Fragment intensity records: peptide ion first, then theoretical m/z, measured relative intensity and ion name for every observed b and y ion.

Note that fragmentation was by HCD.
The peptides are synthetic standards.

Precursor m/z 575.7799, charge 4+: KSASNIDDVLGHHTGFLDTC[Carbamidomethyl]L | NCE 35
132.102,100 y1|216.134,5 b2|287.171,7 b3|292.133,21 y2|374.203,3 b4|416.196,5 b8^2+|488.246,22 b5|511.587,4 b15^3+|
560.609,3 b16^3+|601.330,13 b6|636.646,14 b18^3+|670.329,3 b19^3+|687.842,5 b13^2+|716.357,13 b7|738.365,4 b14^2+|766.876,10 b15^2+|
831.384,32 b8|840.410,16 b16^2+|896.952,6 b17^2+|930.453,13 b9|954.466,9 b18^2+|1100.558,4 b11

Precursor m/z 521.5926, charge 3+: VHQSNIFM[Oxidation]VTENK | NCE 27
147.113,4 y1|237.135,11 b2|246.127,1 y4^2+|261.156,16 y2|283.638,6 b5^2+|295.661,2 y5^2+|340.180,7 b6^2+|365.193,7 b3|
369.179,9 y6^2+|390.198,8 y3|413.714,10 b7^2+|442.713,23 y7^2+|452.225,2 b4|487.232,12 b8^2+|491.246,42 y4|499.255,1 y8^2+|
536.766,1 b9^2+|566.268,56 b5|590.314,59 y5|679.352,100 b6|737.350,78 y6|826.421,22 b7|884.418,34 y7|973.456,8 b8

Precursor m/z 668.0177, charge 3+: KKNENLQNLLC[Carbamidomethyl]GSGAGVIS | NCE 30
106.050,23 y1|129.102,22 b2^2+|219.134,52 y2|257.197,2 b2|485.259,3 b8^2+|500.283,2 b4|541.801,4 b9^2+|590.314,2 y7|
598.343,6 b10^2+|614.326,3 b5|678.359,7 b11^2+|706.869,5 b12^2+|727.410,4 b6|750.385,8 b13^2+|778.896,28 b14^2+|814.415,19 b15^2+|
842.925,100 b16^2+|855.468,6 b7|892.460,74 b17^2+|949.002,5 b18^2+|969.511,3 b8|1082.595,5 b9|1195.679,6 b10

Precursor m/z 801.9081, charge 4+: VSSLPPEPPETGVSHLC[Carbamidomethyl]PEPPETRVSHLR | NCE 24
175.119,3 y1|187.108,3 b2|274.140,8 b3|387.224,6 b4|434.759,3 y7^2+|484.277,3 b5|596.333,16 y10^2+|709.381,4 y12^2+|
710.372,2 b7|789.396,2 y13^2+|832.420,38 y22^3+|845.938,2 y14^2+|875.434,2 y23^3+|898.446,2 b25^3+|907.785,11 y24^3+|940.136,100 y25^3+|
942.962,2 b18^2+|1007.483,2 b19^2+|1248.127,3 y22^2+

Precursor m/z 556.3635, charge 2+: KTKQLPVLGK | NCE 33
147.113,47 y1|204.134,100 y2|230.150,34 b2|317.218,71 y3|348.724,8 b6^2+|358.245,9 b3|398.258,8 b7^2+|416.287,5 y4|
441.792,18 y8^2+|454.800,6 b8^2+|483.311,6 b9^2+|492.316,12 y9^2+|513.340,90 y5|599.388,39 b5|626.424,43 y6|696.440,5 b6|
754.482,33 y7|795.509,37 b7|882.577,51 y8|908.593,39 b8|965.614,23 b9|983.625,67 y9

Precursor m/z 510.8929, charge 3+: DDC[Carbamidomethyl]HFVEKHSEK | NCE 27
147.113,34 y1|231.061,27 b2|250.627,41 y4^2+|276.155,4 y2|314.674,25 y5^2+|363.187,26 y3|379.196,8 y6^2+|391.092,5 b3|
428.730,14 y7^2+|500.246,59 y4|502.264,50 y8^2+|516.216,4 b8^2+|528.151,18 b4|570.793,76 y9^2+|584.746,8 b9^2+|650.809,100 y10^2+|
675.219,29 b5|692.783,76 b11^2+|708.322,19 y11^2+|757.384,21 y6|774.288,23 b6|856.452,7 y7|903.330,34 b7|1003.521,6 y8|
1031.425,9 b8

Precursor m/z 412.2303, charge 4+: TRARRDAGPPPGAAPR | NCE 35
136.589,1 y2^2+|172.108,1 y3^2+|175.119,2 y1|207.627,1 y4^2+|214.470,1 b5^3+|243.151,1 b4^2+|252.812,8 b6^3+|258.156,1 b2|
272.172,4 y2|276.491,3 b7^3+|284.664,2 y6^2+|295.499,47 b8^3+|321.201,1 b5^2+|327.849,100 b9^3+|333.190,2 y7^2+|343.209,3 y3|
360.200,30 b10^3+|378.715,1 b6^2+|381.716,1 y8^2+|392.551,1 b11^3+|411.558,3 b12^3+|414.246,5 y4|435.237,1 b13^3+|442.744,9 b8^2+|
458.916,1 b14^3+|471.267,18 y5|485.294,1 b4|491.267,2 b15^3+|491.270,2 b9^2+|539.797,1 b10^2+|568.320,23 y6|616.834,2 b12^2+|
652.353,1 b13^2+|665.373,2 y7|762.426,1 y8|890.484,1 y10

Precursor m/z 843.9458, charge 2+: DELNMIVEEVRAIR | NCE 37
175.119,61 y1|245.077,100 b2|288.203,5 y2|358.161,37 b3|359.240,16 y3|436.751,4 y7^2+|472.204,40 b4|486.285,9 y8^2+|
515.341,4 y4|542.827,10 y9^2+|603.244,27 b5|608.348,15 y10^2+|614.410,15 y5|665.369,16 y11^2+|700.348,1 b12^2+|716.328,3 b6|
721.911,41 y12^2+|743.452,10 y6|786.432,57 y13^2+|872.495,13 y7|971.563,23 y8|1073.482,1 b9|1084.647,15 y9|1215.688,7 y10|
1328.651,5 b11|1329.731,8 y11|1399.689,3 b12|1442.815,1 y12|1512.773,4 b13

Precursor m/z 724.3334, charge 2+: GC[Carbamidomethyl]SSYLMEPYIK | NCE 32
147.113,24 y1|218.059,35 b2|260.197,23 y2|305.091,6 b3|423.260,5 y3|520.313,100 y4|649.356,18 y5|780.396,41 y6|
893.480,38 y7|1056.543,20 y8|1143.575,16 y9|1230.608,27 y10

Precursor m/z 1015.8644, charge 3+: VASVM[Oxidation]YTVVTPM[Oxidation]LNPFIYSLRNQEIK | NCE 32
147.113,24 y1|171.113,48 b2|258.145,66 b3|260.197,24 y2|357.213,21 b4|389.239,8 y3|504.249,26 b5|667.312,10 b6|
754.417,34 y12^2+|787.442,19 y6|811.438,22 y13^2+|867.428,17 b8|867.981,16 y14^2+|941.498,16 y15^2+|987.558,33 y8|990.025,94 y16^2+|
1040.548,58 y17^2+|1090.083,49 y18^2+|1139.617,25 y19^2+|1150.621,50 y9|1263.706,26 y10|1271.672,35 y21^2+|1410.774,12 y11|1507.827,100 y12|
1621.870,29 y13|1979.042,14 y16

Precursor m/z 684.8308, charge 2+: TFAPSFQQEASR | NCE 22
175.119,1 y1|249.123,28 b2|262.151,2 y2|320.160,24 b3|333.188,2 y3|359.678,1 y6^2+|417.213,1 b4|433.212,1 y7^2+|
462.231,1 y4|476.728,1 y8^2+|504.245,1 b5|525.254,100 y9^2+|560.773,58 y10^2+|590.289,2 y5|634.307,1 y11^2+|651.314,1 b6|
718.348,3 y6|779.372,1 b7|865.416,2 y7|907.431,1 b8|952.448,2 y8|1036.473,1 b9|1049.501,22 y9|1107.510,1 b10|
1120.538,7 y10|1194.543,1 b11